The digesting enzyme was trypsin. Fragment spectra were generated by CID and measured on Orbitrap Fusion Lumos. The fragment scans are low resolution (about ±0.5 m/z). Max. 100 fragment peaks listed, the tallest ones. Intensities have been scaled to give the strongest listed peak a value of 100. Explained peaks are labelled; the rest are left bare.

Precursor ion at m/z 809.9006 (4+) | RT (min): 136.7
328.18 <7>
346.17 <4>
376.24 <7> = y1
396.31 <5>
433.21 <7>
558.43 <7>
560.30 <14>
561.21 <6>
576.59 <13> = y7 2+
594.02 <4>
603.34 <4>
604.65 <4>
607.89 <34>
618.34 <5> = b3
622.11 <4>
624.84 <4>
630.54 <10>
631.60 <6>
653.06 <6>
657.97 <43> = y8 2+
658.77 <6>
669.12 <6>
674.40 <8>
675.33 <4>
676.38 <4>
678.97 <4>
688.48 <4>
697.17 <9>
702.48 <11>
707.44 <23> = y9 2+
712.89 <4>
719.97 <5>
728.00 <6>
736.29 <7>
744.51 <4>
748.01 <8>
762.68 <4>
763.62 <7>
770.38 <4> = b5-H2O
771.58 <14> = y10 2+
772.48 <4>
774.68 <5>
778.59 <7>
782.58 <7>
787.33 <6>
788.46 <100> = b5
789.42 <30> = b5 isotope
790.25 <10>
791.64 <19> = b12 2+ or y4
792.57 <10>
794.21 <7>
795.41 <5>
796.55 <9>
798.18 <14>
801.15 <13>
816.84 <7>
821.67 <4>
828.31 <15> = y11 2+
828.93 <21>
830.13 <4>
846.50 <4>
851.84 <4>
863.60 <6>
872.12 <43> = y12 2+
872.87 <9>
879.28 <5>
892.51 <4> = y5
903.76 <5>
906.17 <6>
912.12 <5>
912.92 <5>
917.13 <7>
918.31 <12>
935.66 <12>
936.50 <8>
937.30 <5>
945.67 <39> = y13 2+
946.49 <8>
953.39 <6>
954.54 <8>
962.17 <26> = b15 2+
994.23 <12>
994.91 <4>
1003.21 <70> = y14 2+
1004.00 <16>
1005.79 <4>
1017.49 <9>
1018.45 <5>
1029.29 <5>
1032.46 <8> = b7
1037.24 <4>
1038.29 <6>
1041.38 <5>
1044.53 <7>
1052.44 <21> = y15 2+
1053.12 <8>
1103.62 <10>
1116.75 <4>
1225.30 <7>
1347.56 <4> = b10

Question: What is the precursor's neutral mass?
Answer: (m/z − 1.00728) × 4 = 3235.573 Da.

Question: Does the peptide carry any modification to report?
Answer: Yes, it is modified: a TMT 6/10/11-plex tag on the N-terminus, carbamidomethylation on C1, carbamidomethylation on C17 and a TMT 6/10/11-plex tag on K23.

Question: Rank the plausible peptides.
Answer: {"(+229.16)-C(+57.02)LDGIPFTVDFSNQVYC(+57.02)VTDYHK(+229.16)": "99%"}

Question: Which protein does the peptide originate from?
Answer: LIM domain-containing protein ajuba (AJUBA, Q96IF1), residues 435 to 457.

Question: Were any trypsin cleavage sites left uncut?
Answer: Count: 0.